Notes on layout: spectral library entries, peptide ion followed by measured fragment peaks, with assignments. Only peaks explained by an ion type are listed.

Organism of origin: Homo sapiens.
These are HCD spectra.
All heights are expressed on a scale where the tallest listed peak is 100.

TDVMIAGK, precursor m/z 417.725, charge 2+
129.067	13 <internal-AG>
129.103	26 <y1-H2O+>
130.088	3 <y1-NH3+>
147.114	13 <y1+>
186.125	8 <y2-H2O+>
187.110	8 <y2-NH3+>
189.089	40 <a2+>
199.074	4 <b2-H2O+>
203.124	7 <internal-VM-CO>
204.136	26 <y2+>
215.104	2 <internal-DV>
217.084	73 <b2+>
217.139	7 <internal-MI-CO>
231.118	13 <internal-VM>
245.134	7 <internal-MI>
275.174	61 <y3+>
298.141	4 <b3-H2O+>
316.150	15 <b3+>
344.204	6 <internal-VMI>
346.146	9 <internal-DVM>
373.195	2 <internal-MIAG>
388.259	44 <y4+>
415.239	3 <internal-VMIA>
519.301	73 <y5+>
618.370	100 <y6+>
733.399	32 <y7+>
Confidence: 99%